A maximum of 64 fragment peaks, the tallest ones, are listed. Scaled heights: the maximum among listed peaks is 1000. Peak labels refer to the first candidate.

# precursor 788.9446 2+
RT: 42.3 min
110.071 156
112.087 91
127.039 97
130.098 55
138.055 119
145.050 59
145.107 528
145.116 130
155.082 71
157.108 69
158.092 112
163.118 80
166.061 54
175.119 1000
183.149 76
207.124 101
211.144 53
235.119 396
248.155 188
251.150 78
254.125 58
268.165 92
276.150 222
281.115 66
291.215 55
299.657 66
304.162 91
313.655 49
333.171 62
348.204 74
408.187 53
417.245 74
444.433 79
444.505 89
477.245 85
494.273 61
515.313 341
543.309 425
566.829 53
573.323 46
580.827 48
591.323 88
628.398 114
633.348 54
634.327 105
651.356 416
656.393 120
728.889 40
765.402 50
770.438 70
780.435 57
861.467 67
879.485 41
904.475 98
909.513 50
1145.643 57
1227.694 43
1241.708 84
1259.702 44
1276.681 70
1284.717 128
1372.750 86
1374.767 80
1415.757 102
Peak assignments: 175.119 y1, 145.107 intact tag, 543.309 b4, 651.356 y5, 235.119 int PH, 515.313 a4, 276.150 b1, 248.155 a1, 110.071 imm(H), 1284.717 y11-NH3, 656.393 b5, 628.398 a5, 158.092 y1-NH3, 634.327 y5-NH3, 207.124 int PH-CO, 904.475 y7-NH3, 268.165 int GPL, 112.087 imm(R-NH3), 304.162 y2, 477.245 int PHLE, 251.150 int HL, 183.149 int PL-CO, 417.245 y3, 348.204 int PHL, 155.082 int GP, 770.438 b6, 157.108 y1-H2O, 333.171 b2, 780.435 precursor-NH3++, 633.348 y5-H2O, 211.144 int PL, 909.513 b7-NH3, 580.827 b9++, 1227.694 y10-NH3
Match: [iTRAQ4plex]-MGPLINRPHLER [99%]
Mods: an iTRAQ 4-plex tag on the N-terminus
Precursor mass error: -2.7 ppm
Share of listed intensity explained: 73%
Backbone bonds with an ion: 9 of 11

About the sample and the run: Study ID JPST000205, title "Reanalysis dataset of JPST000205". The analysed material came from Homo sapiens. Experimental condition: strain: HCT116; material: cells; health: colorectal cancer; itraq mix: metastatic clone (116, 117) vs non-metastatic parent clone (114, 115). Enzymatic digestion was performed using trypsin. Data acquired on LTQ Orbitrap Velos.